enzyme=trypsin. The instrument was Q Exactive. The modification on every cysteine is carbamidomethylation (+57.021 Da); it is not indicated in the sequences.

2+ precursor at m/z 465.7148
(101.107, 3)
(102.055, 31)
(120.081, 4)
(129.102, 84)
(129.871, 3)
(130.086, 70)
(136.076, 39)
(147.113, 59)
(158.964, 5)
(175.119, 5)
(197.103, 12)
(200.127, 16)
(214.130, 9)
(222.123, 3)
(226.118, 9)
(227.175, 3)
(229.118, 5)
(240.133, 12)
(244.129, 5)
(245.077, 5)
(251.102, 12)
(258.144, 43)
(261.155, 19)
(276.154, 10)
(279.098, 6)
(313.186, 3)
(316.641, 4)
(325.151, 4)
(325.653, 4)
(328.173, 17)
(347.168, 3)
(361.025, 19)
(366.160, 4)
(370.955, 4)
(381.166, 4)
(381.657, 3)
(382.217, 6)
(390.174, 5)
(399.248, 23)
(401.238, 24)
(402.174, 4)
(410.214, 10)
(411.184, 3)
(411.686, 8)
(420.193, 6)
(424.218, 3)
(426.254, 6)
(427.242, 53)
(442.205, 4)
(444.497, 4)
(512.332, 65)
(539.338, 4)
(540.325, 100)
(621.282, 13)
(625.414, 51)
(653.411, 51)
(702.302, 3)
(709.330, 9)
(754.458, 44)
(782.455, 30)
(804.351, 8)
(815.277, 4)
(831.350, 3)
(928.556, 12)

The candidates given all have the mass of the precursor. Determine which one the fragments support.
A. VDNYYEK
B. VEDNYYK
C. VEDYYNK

Which one? C, VEDYYNK. Match counts for b and y ions: 3 for A, 4 for B and 6 for C.

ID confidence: 98%
Peak labels:
- imm K, 101.107
- imm E, 102.055
- y1-H2O, 129.102
- y1-NH3, 130.086
- imm Y, 136.076
- y1, 147.113
- b2, 229.118
- y2-NH3, 244.129
- y2, 261.155
- y3, 424.218
- y5, 702.302
- y6, 831.350
Probable second peptide in the scan: GRNVLLEK, charge 2, m/z 464.78; its peaks: b2 214.130, y2 276.154, b3 328.173, b4 427.242, b5 540.325, b6 653.411, b7 782.455